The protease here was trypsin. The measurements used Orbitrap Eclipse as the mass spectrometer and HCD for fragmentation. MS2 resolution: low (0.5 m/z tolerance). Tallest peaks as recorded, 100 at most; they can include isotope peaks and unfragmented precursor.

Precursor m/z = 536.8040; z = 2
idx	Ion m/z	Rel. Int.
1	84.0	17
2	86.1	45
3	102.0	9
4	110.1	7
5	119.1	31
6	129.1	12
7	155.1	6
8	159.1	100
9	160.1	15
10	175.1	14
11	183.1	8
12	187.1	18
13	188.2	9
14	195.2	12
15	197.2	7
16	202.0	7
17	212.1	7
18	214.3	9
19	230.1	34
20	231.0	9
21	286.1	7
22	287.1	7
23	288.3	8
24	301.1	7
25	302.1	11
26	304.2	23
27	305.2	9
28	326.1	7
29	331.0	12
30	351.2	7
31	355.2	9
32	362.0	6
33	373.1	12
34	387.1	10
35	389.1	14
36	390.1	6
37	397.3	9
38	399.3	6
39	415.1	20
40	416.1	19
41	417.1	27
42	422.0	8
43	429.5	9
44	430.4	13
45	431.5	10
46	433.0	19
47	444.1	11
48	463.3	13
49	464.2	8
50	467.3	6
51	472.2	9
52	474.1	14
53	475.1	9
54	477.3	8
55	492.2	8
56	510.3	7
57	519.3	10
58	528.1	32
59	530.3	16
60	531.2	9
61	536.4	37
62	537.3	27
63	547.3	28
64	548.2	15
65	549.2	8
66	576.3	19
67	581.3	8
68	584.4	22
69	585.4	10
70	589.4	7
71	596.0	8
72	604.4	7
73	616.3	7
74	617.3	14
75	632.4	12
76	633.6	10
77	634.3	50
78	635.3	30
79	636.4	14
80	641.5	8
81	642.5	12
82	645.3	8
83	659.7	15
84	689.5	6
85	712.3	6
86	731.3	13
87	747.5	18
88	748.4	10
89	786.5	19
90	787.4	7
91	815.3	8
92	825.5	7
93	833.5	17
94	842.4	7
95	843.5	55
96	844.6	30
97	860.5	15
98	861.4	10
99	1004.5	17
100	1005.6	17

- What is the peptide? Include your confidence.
  TQAELLLER, probable, 95%

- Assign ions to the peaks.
  175.1  y1
304.2  y2
417.1  y3
530.3  y4
843.5  y7
230.1  b2
301.1  b3
286.1  y2-H2O
287.1  y2-NH3
399.3  y3-H2O
825.5  y7-H2O
212.1  b2-H2O
202.0  a2
528.1  parent-H2O 2+
86.1  immonium L/I
844.6  y7 isotope

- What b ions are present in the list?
  b2 and b3.

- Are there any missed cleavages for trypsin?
  Zero missed sites.

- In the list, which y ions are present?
  y1, y2, y3, y4 and y7.